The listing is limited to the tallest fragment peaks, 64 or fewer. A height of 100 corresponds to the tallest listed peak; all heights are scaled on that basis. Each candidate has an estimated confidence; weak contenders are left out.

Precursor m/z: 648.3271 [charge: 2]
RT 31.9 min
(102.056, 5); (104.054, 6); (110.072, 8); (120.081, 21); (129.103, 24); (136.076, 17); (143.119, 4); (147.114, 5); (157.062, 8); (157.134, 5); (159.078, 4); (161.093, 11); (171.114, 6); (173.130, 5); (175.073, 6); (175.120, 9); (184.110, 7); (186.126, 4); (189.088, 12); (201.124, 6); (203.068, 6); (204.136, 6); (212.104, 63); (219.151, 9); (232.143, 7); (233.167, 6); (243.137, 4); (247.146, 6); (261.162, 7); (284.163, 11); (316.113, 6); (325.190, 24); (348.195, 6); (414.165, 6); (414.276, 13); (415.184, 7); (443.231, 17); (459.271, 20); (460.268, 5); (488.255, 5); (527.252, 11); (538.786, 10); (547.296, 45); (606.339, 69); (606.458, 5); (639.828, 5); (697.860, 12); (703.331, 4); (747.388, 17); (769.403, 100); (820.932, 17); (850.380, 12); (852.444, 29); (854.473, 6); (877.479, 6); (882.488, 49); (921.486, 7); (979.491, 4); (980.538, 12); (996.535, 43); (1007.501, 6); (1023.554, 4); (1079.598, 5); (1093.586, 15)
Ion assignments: [(175.120, "y1 +R"), (232.143, "y2 +G"), (459.271, "y4 +NL"), (606.339, "y5 +F"), (769.403, "y6 +Y"), (882.488, "y7 +L"), (996.535, "y8 +N"), (1093.586, "y9 +P"), (547.296, "y9^2"), (203.068, "b2 +SD"), (414.165, "b4 +PN"), (527.252, "b5 +L"), (538.786, "y9-NH3^2"), (175.073, "a2"), (143.119, "internal LG-CO"), (171.114, "internal LG"), (184.110, "internal PN-CO"), (212.104, "internal PN"), (325.190, "internal PNL"), (488.255, "internal PNLY"), (120.081, "imm(F)"), (136.076, "imm(Y)")]
Suggested sequence: SDPNLYFNLGR (prob. 0.99)
Mods: none | Chemical formula: C58H86N16O18 | Calculated mass: 1294.6306 Da | Mass error: +7.0 ppm | Backbone bonds with an ion: 8 of 10 | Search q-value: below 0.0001 | Precursor neutral mass: 1294.640 Da | Order not fixed by the main ion series: S1-D2, N8-L9

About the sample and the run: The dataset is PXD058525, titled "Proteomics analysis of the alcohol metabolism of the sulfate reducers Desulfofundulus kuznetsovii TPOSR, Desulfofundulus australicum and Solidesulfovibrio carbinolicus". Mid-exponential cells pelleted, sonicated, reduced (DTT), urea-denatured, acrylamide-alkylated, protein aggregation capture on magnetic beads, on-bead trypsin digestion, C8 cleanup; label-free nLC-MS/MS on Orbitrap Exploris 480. The sample: material: cells; genotype: wild type; treatment: electron donor: methanol; dose: 20 mM; medium: sulfate basal medium with cobalt and vitamin B12; time: mid-exponential phase. enzyme=trypsin. Recorded with HCD fragmentation (instrument: Orbitrap Exploris 480).